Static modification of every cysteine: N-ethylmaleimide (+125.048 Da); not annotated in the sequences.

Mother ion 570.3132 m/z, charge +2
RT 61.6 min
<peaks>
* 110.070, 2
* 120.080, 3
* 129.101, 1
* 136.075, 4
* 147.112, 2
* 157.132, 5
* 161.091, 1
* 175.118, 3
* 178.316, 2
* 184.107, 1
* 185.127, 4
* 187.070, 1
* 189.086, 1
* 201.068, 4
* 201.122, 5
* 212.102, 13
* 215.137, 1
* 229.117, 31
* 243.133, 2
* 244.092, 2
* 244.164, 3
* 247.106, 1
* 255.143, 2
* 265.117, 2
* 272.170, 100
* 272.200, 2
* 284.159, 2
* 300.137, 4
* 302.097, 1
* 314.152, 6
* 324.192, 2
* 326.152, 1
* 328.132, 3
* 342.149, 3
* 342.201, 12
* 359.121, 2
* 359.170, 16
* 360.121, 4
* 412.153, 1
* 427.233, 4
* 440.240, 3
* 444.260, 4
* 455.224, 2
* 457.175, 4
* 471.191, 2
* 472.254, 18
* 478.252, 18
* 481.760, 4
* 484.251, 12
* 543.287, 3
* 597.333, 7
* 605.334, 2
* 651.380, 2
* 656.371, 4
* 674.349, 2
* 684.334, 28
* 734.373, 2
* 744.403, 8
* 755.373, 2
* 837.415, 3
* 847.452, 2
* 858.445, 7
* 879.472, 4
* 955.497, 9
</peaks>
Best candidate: LAPNFLPDPR [very high, 99%]
Modified residues: none; Elemental formula: C53H82N14O14; Monoisotopic mass: 1138.6135 Da; Intensity explained: 63%; Order not shown by the fragments: L1-A2, P7-D8
Peak labels: 175.12 y1; 272.17 y2; 484.25 y4; 597.33 y5; 744.40 y6; 858.45 y7; 955.50 y8; 478.25 y8(2+); 185.13 b2; 543.29 b5; 656.37 b6; 255.14 y2-NH3; 157.13 a2; 184.11 internal PN-CO; 212.10 internal PN; 359.17 internal PNF; 472.25 internal PNFL; 684.33 internal PNFLPD; 120.08 imm. F

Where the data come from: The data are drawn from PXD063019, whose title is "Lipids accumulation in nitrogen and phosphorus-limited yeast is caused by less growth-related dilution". The study's record names Yarrowia lipolytica and Rhodotorula toruloides. Sample details: strain: IFO0880; material: cells; method: label-free data-dependent acquisition, Orbitrap Fusion Lumos. Digestion of the proteins employed trypsin. The method of fragmentation was HCD.